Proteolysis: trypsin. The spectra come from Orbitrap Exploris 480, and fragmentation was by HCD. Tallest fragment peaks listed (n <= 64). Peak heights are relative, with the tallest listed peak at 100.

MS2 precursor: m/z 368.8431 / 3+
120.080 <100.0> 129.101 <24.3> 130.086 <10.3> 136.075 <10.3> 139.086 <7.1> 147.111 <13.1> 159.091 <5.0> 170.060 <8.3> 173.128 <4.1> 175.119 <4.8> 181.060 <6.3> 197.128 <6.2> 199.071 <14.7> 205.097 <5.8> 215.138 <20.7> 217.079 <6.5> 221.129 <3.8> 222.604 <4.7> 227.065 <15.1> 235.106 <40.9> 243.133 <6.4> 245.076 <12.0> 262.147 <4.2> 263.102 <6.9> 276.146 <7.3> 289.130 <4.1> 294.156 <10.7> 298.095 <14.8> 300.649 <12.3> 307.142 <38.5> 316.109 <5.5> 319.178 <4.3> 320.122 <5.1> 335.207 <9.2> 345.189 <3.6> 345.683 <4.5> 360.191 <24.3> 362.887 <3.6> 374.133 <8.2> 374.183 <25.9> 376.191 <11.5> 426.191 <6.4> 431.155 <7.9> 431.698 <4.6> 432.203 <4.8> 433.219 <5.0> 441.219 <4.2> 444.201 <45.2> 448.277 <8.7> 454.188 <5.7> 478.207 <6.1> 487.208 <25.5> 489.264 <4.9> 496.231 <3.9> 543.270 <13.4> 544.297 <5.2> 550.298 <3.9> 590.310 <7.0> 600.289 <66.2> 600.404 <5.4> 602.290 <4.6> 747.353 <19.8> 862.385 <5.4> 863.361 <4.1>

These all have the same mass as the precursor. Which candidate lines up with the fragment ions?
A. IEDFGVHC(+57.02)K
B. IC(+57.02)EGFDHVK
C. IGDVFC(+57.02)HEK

Choose A, IEDFGVHC(+57.02)K.

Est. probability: 0.99
Explained peaks:
120.080 imm. F
129.101 y1-18
130.086 y1-17
147.111 y1
205.097 internal-FG
215.138 a2
217.079 internal-ED-28
222.604 y3^2+
227.065 internal-ED-18
235.106 internal-DF-28
243.133 b2
245.076 internal-ED
263.102 internal-DF
289.130 y2-18
294.156 internal-GVH
298.095 internal-HC(+57.02)
300.649 y5^2+
307.142 y2
320.122 internal-DFG
374.183 y6^2+
426.191 y3-18
431.698 y7^2+
432.203 y7^2+ isotope
444.201 y3
454.188 internal-GVHC(+57.02)
487.208 y8-18^2+
543.270 y4
600.289 y5
747.353 y6
862.385 y7